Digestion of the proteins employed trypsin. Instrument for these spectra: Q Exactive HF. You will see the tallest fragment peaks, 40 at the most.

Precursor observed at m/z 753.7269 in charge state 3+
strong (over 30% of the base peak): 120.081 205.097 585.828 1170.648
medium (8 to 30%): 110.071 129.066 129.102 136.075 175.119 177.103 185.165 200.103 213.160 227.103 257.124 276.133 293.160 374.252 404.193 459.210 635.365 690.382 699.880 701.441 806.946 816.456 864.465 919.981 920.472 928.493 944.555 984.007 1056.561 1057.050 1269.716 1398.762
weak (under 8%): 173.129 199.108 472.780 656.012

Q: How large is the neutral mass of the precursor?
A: That works out to 2258.159 Da: (m/z − 1.00728) × 3.

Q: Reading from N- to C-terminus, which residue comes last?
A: R = arginine.

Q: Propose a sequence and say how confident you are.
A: FGAQQDTIEVPEKDLVDKAR (confidence 0.99)

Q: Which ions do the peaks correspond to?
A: 175.119: y1, 374.252: y3, 816.456: y7, 944.555: y8, 472.780: y8^2, 1170.648: y10, 585.828: y10^2, 1269.716: y11, 635.365: y11^2, 1398.762: y12, 699.880: y12^2, 806.946: y14^2, 864.465: y15^2, 928.493: y16^2, 1056.561: y19^2, 205.097: b2, 276.133: b3, 404.193: b4, 919.981: y16-17^2, 984.007: y17-17^2, 177.103: a2, 129.066: int GA, 185.165: int LV-28, 199.108: int PE-28, 200.103: int AQ, 213.160: int LV, 227.103: int PE, 257.124: int QQ, 459.210: int DTIE, 120.081: Imm-F

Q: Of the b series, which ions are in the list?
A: b2, b3 and b4.

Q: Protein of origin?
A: DNA replication licensing factor MCM2 (MCM2, P49736), residues 851 to 870.

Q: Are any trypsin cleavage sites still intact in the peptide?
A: The peptide has 2, after K13 and K18.

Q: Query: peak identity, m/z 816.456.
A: What appears at m/z 816.456 is y7, namely the last 7 residues (DLVDKAR), charge 1+.